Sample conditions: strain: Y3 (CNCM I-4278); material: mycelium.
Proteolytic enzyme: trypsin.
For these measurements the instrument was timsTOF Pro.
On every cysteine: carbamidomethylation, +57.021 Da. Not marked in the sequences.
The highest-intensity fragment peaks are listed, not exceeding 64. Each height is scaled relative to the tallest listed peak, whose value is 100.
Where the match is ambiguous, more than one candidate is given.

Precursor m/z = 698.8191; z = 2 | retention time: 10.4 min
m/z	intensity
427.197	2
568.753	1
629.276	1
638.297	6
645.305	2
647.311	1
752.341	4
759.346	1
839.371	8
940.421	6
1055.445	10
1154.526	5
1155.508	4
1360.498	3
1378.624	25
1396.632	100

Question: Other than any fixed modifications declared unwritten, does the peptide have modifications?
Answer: No, none to report.

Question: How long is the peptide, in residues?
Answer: Number of residues: 12.

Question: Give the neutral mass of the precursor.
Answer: Neutral mass: 1395.624 Da; formula: (m/z − 1.00728) × 2.

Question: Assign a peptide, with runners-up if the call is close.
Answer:
* ELVDTSNPNDHR (near certain, 99%)

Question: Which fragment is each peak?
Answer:
427.197  y3
638.297  y5
752.341  y6
839.371  y7
940.421  y8
1055.445  y9
1154.526  y10
645.305  b6
759.346  b7
568.753  y10-H2O++
1396.632  precursor

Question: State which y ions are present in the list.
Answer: y3, y5, y6, y7, y8, y9 and y10.

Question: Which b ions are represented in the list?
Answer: b6 and b7.